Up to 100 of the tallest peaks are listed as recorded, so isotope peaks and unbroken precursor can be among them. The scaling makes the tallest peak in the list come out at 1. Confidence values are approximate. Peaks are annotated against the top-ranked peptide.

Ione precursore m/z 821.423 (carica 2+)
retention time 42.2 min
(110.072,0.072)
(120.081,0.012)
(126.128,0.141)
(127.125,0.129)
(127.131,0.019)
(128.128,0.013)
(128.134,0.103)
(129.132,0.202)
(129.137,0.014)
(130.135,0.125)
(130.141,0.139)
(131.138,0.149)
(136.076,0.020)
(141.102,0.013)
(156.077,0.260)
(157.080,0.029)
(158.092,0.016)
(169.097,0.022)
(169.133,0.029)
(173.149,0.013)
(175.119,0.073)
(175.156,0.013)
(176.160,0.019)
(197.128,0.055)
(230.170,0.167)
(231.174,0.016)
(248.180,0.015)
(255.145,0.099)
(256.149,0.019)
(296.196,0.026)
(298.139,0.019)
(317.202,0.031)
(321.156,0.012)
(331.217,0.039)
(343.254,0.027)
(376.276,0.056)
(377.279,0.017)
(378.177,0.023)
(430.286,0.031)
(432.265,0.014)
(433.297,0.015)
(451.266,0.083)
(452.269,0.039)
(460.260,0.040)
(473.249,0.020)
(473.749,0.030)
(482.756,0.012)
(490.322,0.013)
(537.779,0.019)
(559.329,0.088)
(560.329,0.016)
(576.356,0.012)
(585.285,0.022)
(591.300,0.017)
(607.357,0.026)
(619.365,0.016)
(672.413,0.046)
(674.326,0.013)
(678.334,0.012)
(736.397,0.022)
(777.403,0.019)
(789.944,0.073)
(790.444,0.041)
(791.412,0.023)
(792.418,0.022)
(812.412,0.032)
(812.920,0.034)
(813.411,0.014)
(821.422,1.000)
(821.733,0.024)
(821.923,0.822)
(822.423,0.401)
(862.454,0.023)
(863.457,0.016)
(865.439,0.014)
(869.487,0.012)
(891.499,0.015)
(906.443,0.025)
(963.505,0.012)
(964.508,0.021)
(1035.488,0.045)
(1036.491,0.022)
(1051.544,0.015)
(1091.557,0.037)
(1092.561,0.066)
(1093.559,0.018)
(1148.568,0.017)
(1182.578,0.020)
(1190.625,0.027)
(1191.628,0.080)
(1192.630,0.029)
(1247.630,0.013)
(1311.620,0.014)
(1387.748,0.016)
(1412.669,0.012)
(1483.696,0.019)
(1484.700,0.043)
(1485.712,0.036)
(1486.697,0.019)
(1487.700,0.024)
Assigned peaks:
175.119	y1 +R
607.357	y5
736.397	y6 +E
865.439	y7 +E
964.508	y8 +V
482.756	y8 2+
1051.544	y9 +S
1182.578	y10 +M
1311.620	y11 +E
331.217	b1 +(tmt)-T
460.260	b2 +E
591.300	b3 +M
678.334	b4 +S
777.403	b5 +V
906.443	b6 +E
1035.488	b7 +E
1148.568	b8 +L
1247.630	b9 +V
158.092	y1-NH3
321.156	y2-NH3
378.177	y3-NH3
473.749	y8-H2O 2+
432.265	a2
812.412	precursor-H2O 2+
821.422	precursor 2+
136.076	imm(Y)
230.170	cleaved tag
126.128	reporter
127.125	reporter
127.131	reporter
128.128	reporter
128.134	reporter
129.132	reporter
129.137	reporter
130.135	reporter
130.141	reporter
131.138	reporter
231.174	cleaved tag isotope
812.920	precursor-H2O 2+ isotope
821.923	precursor 2+ isotope
822.423	precursor 2+ 2nd isotope
1036.491	b7 isotope
First choice: (tmt)-TEMSVEELVGYR
Estimated probability: 0.99
Next best: nothing close
Formula: C68[13C]4H117N16[15N]O24S
Share of listed intensity explained: 67%
Bond coverage: 10 of 11
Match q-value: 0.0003
Neutral mass: 1640.831 Da
Order not shown by the fragments: G10-Y11

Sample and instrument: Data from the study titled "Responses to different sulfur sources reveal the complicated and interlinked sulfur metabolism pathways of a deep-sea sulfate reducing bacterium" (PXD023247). Organism: Oceanidesulfovibrio marinus. Sample conditions: run type: fraction series; strain: CS1; material: cells. The peptides result from digestion with trypsin. Peptides were fragmented with HCD and the spectra were recorded on Q Exactive Plus.